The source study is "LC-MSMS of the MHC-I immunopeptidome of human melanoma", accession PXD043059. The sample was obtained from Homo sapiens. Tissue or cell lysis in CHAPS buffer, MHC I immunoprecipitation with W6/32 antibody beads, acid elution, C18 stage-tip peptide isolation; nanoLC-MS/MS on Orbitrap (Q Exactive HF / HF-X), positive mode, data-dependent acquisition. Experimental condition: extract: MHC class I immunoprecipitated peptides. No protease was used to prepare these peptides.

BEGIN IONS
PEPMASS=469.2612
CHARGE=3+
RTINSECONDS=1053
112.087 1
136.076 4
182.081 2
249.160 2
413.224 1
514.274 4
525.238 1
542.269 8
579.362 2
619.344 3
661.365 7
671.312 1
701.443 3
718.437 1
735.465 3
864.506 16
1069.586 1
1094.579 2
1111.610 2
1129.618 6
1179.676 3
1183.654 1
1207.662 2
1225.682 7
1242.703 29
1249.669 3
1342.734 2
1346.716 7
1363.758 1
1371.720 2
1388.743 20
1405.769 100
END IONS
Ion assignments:
R-NH3 immonium: 112.09
Y immonium: 136.08
y1: 182.08
b3: 413.22
a4: 514.27
b4-NH3: 525.24
b4: 542.27
y4: 579.36
b5: 671.31
y5-NH3: 718.44
y5: 735.47
y6: 864.51
b8-NH3: 1094.58
b8: 1111.61
b9-NH3: 1207.66
y9: 1249.67
p: 1405.77
Possible sequences:
#1 RQQEERKRLY (confidence 0.99)
Modifications: none
Elemental formula: C59H100N22O18
Calculated monoisotopic mass: 1404.7586 Da
Backbone bonds with an ion: 7 of 9
Source protein: E3 ubiquitin-protein ligase RNF25 (RNF25, Q96BH1)
Residues: 233-242
Taxon: Homo sapiens
Observed mass: 1404.762 Da